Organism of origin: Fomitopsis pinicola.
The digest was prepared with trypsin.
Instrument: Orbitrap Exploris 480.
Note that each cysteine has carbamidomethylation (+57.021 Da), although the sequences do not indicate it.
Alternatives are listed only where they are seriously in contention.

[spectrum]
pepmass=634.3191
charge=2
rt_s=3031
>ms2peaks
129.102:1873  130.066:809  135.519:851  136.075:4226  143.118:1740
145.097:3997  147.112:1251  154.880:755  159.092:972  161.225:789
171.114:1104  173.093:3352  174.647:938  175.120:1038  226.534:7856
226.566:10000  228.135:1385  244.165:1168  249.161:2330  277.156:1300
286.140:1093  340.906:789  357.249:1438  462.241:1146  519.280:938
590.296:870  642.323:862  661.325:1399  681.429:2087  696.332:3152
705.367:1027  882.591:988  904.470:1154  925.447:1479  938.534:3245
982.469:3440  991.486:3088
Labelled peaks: 147.112 -> y1+, 462.241 -> y3+, 590.296 -> y5+, 661.325 -> y6+, 925.447 -> y8+, 982.469 -> y9+, 173.093 -> b2+, 129.102 -> y1-H2O+, 145.097 -> a2+, 136.075 -> immonium Y, 159.092 -> immonium W
Candidates, best first:
#1 TAIGTYAGAWEK, probability 99%
Modified residues: none | Elemental formula: C58H86N14O18 | Error: -0.6 ppm | Protein: BAR domain-containing protein (FOMPIDRAFT_1026260, S8EXK5) | Stretches of unproven order: T1-A2, T5-Y6, G8-A9, W10-E11